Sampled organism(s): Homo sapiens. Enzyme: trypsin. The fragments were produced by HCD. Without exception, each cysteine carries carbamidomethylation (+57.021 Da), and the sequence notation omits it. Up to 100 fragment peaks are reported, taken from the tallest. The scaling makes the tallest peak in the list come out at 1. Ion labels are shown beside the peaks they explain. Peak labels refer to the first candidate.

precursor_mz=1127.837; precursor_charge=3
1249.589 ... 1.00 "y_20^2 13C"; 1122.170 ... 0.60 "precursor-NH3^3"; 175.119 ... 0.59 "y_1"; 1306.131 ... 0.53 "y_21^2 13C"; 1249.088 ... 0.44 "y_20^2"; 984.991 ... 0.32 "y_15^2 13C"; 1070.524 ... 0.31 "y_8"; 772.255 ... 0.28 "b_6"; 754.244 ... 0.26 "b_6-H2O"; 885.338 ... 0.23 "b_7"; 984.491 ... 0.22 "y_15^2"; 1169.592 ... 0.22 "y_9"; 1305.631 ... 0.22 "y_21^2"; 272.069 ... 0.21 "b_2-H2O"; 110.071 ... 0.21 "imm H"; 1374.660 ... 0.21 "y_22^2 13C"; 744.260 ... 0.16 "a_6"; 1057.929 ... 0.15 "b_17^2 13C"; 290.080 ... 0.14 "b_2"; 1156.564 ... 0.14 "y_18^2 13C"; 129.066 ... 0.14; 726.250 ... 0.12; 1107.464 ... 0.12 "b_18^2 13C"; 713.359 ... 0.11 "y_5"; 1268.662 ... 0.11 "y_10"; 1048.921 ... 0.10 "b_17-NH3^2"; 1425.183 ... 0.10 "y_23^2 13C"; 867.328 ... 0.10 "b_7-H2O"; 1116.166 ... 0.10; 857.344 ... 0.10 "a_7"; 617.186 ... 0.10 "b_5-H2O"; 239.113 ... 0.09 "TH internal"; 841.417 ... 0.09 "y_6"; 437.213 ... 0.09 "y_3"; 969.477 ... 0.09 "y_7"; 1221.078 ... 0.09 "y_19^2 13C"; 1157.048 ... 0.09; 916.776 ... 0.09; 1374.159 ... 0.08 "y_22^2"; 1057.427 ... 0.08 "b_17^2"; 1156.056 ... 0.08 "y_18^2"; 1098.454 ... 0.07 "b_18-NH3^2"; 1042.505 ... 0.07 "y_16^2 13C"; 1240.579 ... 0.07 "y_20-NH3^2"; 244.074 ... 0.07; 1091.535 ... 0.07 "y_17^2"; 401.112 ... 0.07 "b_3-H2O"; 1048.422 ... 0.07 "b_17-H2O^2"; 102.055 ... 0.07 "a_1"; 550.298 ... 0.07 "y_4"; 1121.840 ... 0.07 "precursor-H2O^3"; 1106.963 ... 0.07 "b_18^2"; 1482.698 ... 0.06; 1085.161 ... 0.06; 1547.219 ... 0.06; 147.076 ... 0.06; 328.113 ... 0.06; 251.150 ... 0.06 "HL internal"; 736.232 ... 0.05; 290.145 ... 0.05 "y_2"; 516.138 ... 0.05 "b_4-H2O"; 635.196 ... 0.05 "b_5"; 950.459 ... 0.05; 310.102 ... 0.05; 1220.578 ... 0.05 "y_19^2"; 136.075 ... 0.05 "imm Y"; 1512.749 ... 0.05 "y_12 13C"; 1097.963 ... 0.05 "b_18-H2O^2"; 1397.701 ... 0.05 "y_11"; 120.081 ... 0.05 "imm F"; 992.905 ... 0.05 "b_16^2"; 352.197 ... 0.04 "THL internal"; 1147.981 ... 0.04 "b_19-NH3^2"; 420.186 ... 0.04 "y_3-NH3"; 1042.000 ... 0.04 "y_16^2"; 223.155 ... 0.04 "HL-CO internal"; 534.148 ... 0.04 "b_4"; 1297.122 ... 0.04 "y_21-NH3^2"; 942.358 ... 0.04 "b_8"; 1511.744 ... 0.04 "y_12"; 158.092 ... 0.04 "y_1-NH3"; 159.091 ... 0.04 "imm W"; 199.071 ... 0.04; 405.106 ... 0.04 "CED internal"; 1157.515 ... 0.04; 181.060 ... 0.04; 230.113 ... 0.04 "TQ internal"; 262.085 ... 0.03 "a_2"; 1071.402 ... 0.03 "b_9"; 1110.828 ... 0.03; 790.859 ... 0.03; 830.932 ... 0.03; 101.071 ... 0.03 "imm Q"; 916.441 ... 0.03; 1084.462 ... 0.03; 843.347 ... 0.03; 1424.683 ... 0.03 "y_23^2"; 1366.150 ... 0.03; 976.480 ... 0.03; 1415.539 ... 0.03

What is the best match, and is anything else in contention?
{"ECEDTHLGEEVDRNWNEVVTQQYLFDR": "99%"}

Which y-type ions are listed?
y1, y2, y3, y4, y5, y6, y7, y8, y9, y10, y11, y12, y15, y16, y17, y18, y19, y20, y21, y22 and y23.

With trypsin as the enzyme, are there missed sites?
1, namely after R13.